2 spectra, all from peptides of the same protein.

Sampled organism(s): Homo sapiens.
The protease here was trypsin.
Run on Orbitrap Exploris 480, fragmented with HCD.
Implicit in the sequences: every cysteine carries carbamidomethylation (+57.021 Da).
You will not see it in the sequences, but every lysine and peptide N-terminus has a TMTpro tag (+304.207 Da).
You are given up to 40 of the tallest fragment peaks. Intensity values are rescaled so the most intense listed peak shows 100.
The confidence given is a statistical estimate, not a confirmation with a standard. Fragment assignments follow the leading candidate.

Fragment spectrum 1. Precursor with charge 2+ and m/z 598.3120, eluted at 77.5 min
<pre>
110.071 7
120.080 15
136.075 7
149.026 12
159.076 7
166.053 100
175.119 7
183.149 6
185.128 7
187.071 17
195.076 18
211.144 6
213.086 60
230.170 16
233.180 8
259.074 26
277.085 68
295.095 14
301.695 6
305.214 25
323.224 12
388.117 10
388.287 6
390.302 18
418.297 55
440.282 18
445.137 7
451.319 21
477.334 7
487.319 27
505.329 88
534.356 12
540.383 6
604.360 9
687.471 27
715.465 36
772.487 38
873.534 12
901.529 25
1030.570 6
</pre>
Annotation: 166.053 y1+ +M[Oxidation] | 295.095 y2+ +E | 418.297 b1+ +L | 505.329 b2+ +S | 715.465 b4+ +PL | 772.487 b5+ +G | 901.529 b6+ +E | 1030.570 b7+ +E | 277.085 y2-H2O+ | 487.319 b2-H2O+ | 390.302 a1+ | 477.334 a2+ | 687.471 a4+ | 873.534 a6+ | 159.076 int. GE-CO | 183.149 int. PL-CO | 187.071 int. GE | 211.144 int. PL | 305.214 tag ion
Proposed sequence: LSPLGEEM[Oxidation] (99%)

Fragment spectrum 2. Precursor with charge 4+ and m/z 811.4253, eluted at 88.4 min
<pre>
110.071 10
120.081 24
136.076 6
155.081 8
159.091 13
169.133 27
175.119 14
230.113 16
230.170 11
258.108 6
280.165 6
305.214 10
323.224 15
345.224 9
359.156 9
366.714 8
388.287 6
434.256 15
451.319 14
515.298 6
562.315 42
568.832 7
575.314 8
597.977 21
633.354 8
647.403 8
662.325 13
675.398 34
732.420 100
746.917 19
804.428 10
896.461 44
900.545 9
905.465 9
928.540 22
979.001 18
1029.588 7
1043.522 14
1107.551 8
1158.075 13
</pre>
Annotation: 175.119 y1+ +R | 345.224 y3+ +GL | 575.314 y5+ +TE | 568.832 y7++ +KE | 633.354 y8++ +E | 746.917 y10++ +NL | 804.428 y11++ +D | 905.465 y12++ +W[Oxidation] | 979.001 y13++ +F | 1043.522 y14++ +E | 1107.551 y15++ +Q | 1158.075 y16++ +T | 434.256 b1+ +E | 562.315 b2+ +Q | 675.398 b3+ +L | 732.420 b4+ +G | 928.540 b6+ +PV | 1029.588 b7+ +T | 896.461 y12-H2O++ | 647.403 a3+ | 900.545 a6+ | 155.081 int. GP | 230.113 int. TQ | 258.108 int. QE | 359.156 int. TQE | 120.081 immonium F | 159.091 immonium W | 305.214 tag ion
Proposed sequence: EQLGPVTQEFW[Oxidation]DNLEKETEGLR (90%)

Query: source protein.
Apolipoprotein A-I (APOA1, P02647).

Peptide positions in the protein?
EQLGPVTQEFWDNLEKETEGLR (86-107), LSPLGEEM (165-172).

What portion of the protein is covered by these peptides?
The coverage comes to 30 of 267 residues, or 11%.